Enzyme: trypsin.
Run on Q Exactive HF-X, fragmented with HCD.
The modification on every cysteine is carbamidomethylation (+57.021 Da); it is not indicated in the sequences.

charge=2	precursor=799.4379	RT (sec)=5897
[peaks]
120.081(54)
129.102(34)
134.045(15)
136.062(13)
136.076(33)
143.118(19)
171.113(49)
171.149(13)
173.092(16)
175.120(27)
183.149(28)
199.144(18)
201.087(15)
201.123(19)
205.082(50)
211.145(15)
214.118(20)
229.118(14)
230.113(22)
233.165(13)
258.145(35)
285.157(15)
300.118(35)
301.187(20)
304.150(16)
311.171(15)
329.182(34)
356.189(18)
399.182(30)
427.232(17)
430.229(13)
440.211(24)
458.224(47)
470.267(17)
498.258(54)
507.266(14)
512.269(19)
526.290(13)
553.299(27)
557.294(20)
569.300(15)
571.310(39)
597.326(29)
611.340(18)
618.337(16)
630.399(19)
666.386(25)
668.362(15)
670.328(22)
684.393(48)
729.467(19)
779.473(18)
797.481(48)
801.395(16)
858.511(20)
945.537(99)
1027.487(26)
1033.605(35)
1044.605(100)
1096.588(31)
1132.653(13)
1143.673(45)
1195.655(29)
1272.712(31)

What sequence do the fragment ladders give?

Given a precursor m/z of 799.4379 and a charge of 2+, the neutral mass equals 1596.861 Da.

Start at 19.018 (water plus a proton) and follow the y series from the C-terminus:
y1 134.045: +115.027 = D
y2 205.082: +71.037 = A
y3 304.150: +99.068 = V
y? 801.395: +497.245 = an unassigned stretch
Last y ion to whole peptide (MH+): 796.47 = an unassigned stretch

b series | from N-terminus | start H+ (1.007):
b2 173.092: +172.085 = tentatively A + T, order unknown
b3 230.113: +57.021 = G
b4 329.182: +99.069 = V
b5 458.224: +129.042 = E
b6 571.310: +113.086 = L/I
b7 684.393: +113.083 = L/I
b8 797.481: +113.088 = L/I
b? 1096.588: +299.107 = an unassigned stretch
b? 1195.655: +99.067 = V

Joining the ladders at b 1195.655 and y 304.150: 99.07 = V

So far the sequence reads <gap 172.085>GVELLL<gap 299.107>VVVAD, with masses in place of the unread parts. Mass does not tell L from I, so L stands for either.

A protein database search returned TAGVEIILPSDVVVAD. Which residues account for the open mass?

TA weighs 172.085, for the gap of 172.085.
PSD weighs 299.112, for the gap of 299.107.
Whole peptide: calculated 1596.861 Da, measured 1596.861.

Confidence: 99%
Assignments: 498.258 = PSDVV internal; 205.082 = y2; 684.393 = b7; 797.481 = b8; 458.224 = b5; 571.310 = b6; 300.118 = PSD internal; 329.182 = b4; 1096.588 = b11; 1195.655 = b12; 597.326 = PSDVVV internal; 553.299 = b6-18; 666.386 = b7-18; 440.211 = b5-18; 230.113 = b3; 301.187 = a4; 779.473 = b8-18; 173.092 = b2; 304.150 = y3; 801.395 = y8; 311.171 = b4-18; 134.045 = y1; 430.229 = a5